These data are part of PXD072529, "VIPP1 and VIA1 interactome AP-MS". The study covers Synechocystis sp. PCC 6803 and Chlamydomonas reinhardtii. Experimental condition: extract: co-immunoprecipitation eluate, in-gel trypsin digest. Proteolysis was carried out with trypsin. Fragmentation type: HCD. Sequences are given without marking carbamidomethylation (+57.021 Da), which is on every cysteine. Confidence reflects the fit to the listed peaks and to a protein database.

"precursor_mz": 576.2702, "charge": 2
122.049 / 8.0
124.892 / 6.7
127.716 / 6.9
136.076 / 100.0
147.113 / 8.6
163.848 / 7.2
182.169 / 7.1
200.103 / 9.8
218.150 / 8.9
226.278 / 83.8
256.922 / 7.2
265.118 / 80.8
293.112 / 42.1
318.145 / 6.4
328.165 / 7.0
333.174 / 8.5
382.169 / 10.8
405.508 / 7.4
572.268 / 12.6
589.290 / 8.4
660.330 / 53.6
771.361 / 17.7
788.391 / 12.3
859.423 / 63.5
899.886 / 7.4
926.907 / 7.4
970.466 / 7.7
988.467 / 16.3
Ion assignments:
  136.076 immonium Y
  147.113 y1
  200.103 int AQ
  218.150 y2
  265.118 a2
  293.112 b2
  333.174 y3
  572.268 y5-NH3
  589.290 y5
  660.330 y6
  771.361 y7-NH3
  788.391 y7
  859.423 y8
  970.466 y9-H2O
  988.467 y9
Call: YEAQAQQDAK (confidence 0.99)
Backbone bonds with an ion: 8 of 9
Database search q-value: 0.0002
Protein match: Uncharacterized protein (CHLRE_03g165950v5, A8IFD3)
Position in protein: 538-547
Species: Chlamydomonas reinhardtii
Observed mass: 1150.526 Da
Order not fixed by the main ion series: none